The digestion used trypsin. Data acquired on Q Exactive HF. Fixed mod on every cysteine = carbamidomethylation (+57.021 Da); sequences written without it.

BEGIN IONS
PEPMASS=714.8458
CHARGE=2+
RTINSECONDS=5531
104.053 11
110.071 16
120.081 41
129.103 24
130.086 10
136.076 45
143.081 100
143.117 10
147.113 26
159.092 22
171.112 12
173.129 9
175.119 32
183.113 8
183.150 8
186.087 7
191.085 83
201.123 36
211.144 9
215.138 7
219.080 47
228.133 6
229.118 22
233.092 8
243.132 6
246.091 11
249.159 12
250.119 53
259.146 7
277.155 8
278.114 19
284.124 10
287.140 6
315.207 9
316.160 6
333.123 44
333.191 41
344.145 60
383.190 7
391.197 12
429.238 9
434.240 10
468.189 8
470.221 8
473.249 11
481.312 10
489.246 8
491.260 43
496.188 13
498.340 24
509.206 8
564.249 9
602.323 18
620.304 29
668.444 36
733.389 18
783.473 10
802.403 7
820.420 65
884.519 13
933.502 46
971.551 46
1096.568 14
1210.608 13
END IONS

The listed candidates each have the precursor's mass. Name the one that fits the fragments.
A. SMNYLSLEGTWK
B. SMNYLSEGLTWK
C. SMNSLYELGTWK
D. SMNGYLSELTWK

A fits best.

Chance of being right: 0.99
Peak assignments:
y1 147.113
y2 333.191
y3 434.240
y4 491.260
y5 620.304
y6 733.389
y7 820.420
y8 933.502
y9 1096.568
y10 1210.608
b2 219.080
b3 333.123
b4 496.188
y1-H2O 129.103
y1-NH3 130.086
y4-H2O 473.249
y7-H2O 802.403
a2 191.085
a4 468.189
internal LS-CO 173.129
internal LS-H2O 183.113
internal LS 201.123
internal LE-CO 215.138
internal LE 243.132
internal MN 246.091
internal YL-CO 249.159
internal NY-CO 250.119
internal YL 277.155
internal NY 278.114
internal NYL 391.197
Imm-M 104.053
Imm-Y 136.076
Imm-W 159.092